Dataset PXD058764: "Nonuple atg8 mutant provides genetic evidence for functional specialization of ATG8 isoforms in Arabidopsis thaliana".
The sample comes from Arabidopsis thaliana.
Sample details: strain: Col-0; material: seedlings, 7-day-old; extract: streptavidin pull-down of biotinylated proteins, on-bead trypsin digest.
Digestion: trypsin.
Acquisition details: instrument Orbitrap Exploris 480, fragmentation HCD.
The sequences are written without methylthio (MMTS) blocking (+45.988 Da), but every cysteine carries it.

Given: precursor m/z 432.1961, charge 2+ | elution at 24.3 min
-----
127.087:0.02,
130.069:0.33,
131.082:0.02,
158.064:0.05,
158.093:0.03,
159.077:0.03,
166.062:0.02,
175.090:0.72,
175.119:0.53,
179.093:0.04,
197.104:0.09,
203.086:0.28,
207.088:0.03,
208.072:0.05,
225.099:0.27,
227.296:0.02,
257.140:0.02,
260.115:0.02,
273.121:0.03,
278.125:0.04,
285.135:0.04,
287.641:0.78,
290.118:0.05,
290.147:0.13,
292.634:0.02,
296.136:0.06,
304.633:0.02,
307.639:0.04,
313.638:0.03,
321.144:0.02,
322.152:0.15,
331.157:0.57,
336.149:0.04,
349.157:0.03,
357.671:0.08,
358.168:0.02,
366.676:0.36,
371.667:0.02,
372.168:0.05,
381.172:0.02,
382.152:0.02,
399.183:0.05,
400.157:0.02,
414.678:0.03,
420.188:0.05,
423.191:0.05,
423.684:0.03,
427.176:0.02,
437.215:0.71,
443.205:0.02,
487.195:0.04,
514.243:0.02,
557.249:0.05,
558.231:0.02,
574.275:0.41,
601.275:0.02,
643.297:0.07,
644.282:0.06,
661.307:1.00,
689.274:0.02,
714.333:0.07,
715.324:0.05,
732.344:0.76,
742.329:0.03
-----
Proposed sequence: MASHFDR
Reliability: 0.99
Alternative assignments: -
Theoretical neutral mass: 862.3756 Da
Mass error: +2.4 ppm
Bonds covered: 6 of 6
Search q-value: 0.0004
Measured neutral mass: 862.378 Da
Termini: one end was not made by the enzyme
Fragment annotation: 175.119 [y1]; 290.147 [y2]; 437.215 [y3]; 574.275 [y4]; 287.641 [y4 2+]; 661.307 [y5]; 331.157 [y5 2+]; 732.344 [y6]; 366.676 [y6 2+]; 203.086 [b2]; 290.118 [b3]; 427.176 [b4]; 689.274 [b6]; 158.093 [y1-NH3]; 273.121 [y2-NH3]; 420.188 [y3-NH3]; 557.249 [y4-NH3]; 643.297 [y5-H2O]; 644.282 [y5-NH3]; 322.152 [y5-H2O 2+]; 714.333 [y6-H2O]; 715.324 [y6-NH3]; 357.671 [y6-H2O 2+]; 175.090 [a2]; 399.183 [a4]; 423.191 [precursor-H2O 2+]; 423.684 [precursor-NH3 2+]; 131.082 [int(AS-CO)]; 159.077 [int(AS)]; 197.104 [int(SH-CO)]; 207.088 [int(SH-H2O)]; 225.099 [int(SH)]; 257.140 [int(HF-CO)]; 278.125 [int(ASH-H2O)]; 285.135 [int(HF)]; 296.136 [int(ASH)]; 372.168 [int(SHF)]; 443.205 [int(ASHF)]; 487.195 [int(SHFD)]